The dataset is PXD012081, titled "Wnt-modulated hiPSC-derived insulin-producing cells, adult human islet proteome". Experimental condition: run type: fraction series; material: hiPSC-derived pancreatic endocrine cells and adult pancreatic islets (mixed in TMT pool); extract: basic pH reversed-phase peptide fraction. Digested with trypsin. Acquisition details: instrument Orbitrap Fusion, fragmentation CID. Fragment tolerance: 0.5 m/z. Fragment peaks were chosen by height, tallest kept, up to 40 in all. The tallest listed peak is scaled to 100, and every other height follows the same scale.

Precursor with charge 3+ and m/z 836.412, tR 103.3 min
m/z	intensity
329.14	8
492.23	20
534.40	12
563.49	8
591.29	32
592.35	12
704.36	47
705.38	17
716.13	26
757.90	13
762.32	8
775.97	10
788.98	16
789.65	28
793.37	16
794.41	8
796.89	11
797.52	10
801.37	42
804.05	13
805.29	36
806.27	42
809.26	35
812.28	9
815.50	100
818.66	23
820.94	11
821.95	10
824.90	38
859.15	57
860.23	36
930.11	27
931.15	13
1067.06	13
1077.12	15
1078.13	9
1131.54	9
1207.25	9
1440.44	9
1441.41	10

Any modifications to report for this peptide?
Yes, report a TMT 6/10/11-plex tag on the N-terminus, oxidation on M9 and carbamidomethylation on C14.

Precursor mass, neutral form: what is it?
(m/z − 1.00728) × 3 = 2506.214 Da.

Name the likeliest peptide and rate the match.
{"[+229.1629]-VYVIEPHSM[+15.9949]EFAPC[+57.0215]QVEAR": "99%"}

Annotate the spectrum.
859.15 -> y7 | 704.36 -> b4 | 824.90 -> b12^2+ | 805.29 -> a5 | 860.23 -> y7 isotope | 591.29 -> b3 | 930.11 -> y8 | 716.13 -> b10^2+ | 492.23 -> b2 | 705.38 -> b4 isotope | 788.98 -> y13^2+ or b11^2+ | 1077.12 -> y9 | 1067.06 -> b16^2+ | 931.15 -> y8 isotope | 534.40 -> b7^2+ | 592.35 -> b3 isotope | 1441.41 -> y12 isotope | 1078.13 -> y9 isotope | 1440.44 -> y12 | 1131.54 -> b17^2+ | 762.32 -> y6 | 329.14 -> b1

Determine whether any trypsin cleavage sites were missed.
No missed sites.

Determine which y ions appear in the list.
y6, y7, y8, y9 and y12.

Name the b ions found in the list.
b1, b2, b3, b4, b7, b10, b12, b16 and b17.

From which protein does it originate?
Nuclear pore membrane glycoprotein 210 (NUP210, Q8TEM1), residues 530 to 548.